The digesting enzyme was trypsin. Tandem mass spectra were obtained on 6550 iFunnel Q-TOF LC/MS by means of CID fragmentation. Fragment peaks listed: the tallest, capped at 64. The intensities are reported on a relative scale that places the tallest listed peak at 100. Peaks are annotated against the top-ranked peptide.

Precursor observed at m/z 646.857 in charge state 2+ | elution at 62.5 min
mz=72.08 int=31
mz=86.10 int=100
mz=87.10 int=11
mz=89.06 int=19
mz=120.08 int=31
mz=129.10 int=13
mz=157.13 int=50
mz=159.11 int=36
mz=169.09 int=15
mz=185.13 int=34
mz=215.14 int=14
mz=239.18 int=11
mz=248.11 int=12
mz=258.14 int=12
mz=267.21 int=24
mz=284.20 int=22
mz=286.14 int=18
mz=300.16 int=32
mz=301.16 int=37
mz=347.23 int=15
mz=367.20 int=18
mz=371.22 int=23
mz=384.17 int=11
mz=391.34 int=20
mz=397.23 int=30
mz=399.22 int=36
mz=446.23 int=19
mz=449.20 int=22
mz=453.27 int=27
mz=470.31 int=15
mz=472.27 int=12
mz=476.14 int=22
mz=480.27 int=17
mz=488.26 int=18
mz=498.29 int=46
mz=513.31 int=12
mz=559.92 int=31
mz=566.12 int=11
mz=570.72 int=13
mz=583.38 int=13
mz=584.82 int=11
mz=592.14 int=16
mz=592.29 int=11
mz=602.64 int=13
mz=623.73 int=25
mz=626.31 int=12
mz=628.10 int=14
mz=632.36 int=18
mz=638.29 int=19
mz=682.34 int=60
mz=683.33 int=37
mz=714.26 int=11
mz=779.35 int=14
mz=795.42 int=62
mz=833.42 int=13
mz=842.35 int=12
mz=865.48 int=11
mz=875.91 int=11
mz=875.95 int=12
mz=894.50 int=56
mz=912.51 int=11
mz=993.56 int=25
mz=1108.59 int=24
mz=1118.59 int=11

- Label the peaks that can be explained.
  86.10  imm. L/I
795.42  y7
682.34  y6
894.50  y8
157.13  a2
498.29  b5
399.22  b4
185.13  b2
300.16  b3
72.08  imm. V
993.56  y9
1108.59  y10
449.20  int. LGYD
286.14  int. ADV
347.23  y3
129.10  y1-H2O

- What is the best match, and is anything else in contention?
  LADVVLGYDSLK, 99%